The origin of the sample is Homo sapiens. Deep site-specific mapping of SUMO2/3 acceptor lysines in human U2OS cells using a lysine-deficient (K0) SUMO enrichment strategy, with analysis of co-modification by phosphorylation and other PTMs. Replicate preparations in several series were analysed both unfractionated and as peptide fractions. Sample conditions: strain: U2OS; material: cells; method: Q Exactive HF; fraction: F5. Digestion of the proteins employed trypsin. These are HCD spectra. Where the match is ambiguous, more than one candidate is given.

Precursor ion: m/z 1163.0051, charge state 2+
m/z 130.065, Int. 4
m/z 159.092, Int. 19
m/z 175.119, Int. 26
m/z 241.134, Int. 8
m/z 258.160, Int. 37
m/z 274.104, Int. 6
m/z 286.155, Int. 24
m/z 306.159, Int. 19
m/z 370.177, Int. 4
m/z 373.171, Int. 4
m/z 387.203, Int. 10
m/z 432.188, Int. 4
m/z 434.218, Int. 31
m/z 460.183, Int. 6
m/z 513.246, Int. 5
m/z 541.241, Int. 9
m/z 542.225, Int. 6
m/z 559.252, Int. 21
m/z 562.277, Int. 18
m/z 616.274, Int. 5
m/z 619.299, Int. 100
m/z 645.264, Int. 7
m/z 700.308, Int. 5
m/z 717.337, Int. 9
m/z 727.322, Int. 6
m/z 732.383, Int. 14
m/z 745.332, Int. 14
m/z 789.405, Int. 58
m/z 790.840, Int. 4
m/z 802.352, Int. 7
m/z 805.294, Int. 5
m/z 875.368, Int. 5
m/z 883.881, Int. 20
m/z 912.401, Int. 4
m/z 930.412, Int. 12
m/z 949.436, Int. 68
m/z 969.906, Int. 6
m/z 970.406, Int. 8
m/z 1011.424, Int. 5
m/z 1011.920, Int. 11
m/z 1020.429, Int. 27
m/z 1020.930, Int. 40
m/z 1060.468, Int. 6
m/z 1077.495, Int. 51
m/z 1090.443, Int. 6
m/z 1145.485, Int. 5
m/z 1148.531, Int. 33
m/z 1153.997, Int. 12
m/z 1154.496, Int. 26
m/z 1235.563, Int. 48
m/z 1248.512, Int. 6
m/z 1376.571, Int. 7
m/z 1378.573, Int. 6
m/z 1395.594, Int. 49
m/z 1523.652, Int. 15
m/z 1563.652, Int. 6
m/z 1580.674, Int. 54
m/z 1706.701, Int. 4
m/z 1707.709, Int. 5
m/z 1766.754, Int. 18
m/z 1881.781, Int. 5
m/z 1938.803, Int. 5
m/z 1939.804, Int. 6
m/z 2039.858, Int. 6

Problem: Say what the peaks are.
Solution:
y1+ 175.119
y2+ 306.159
y3+ 434.218
y4+ 562.277
y5+ 619.299
y6+ 732.383
y7+ 789.405
y8+ 949.436
y9+ 1077.495
y10+ 1148.531
y11+ 1235.563
y12+ 1395.594
y13+ 1523.652
y14+ 1580.674
y14++ 790.840
y15+ 1766.754
y15++ 883.881
y16+ 1881.781
y17+ 1938.803
y17++ 969.906
y18+ 2039.858
y18++ 1020.429
b2+ 286.155
b3+ 387.203
b5+ 559.252
b6+ 745.332
b7+ 802.352
b8+ 930.412
b9+ 1090.443
b11+ 1248.512
b12+ 1376.571
b15+ 1706.701
y9-NH3+ 1060.468
y12-NH3+ 1378.573
y14-NH3+ 1563.652
y15-NH3++ 875.368
y18-H2O++ 1011.424
y18-NH3++ 1011.920
b5-H2O+ 541.241
b6-H2O+ 727.322
b8-H2O+ 912.401
a2+ 258.160
a6+ 717.337
precursor-H2O++ 1153.997
precursor-NH3++ 1154.496
internal TGD 274.104
internal VTGD 373.171
internal TGDW 460.183
imm W 159.092
y17++ isotope 970.406
y18++ isotope 1020.930
b15+ isotope 1707.709
y17+ isotope 1939.804

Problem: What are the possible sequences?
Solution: WVTGDWGQC(+57.02)SAQC(+57.02)GLGQQMR
Probability: 99%

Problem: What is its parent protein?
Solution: A disintegrin and metalloproteinase with thrombospondin motifs 6 (ADAMTS6, Q9UKP5), residues 1022 to 1041.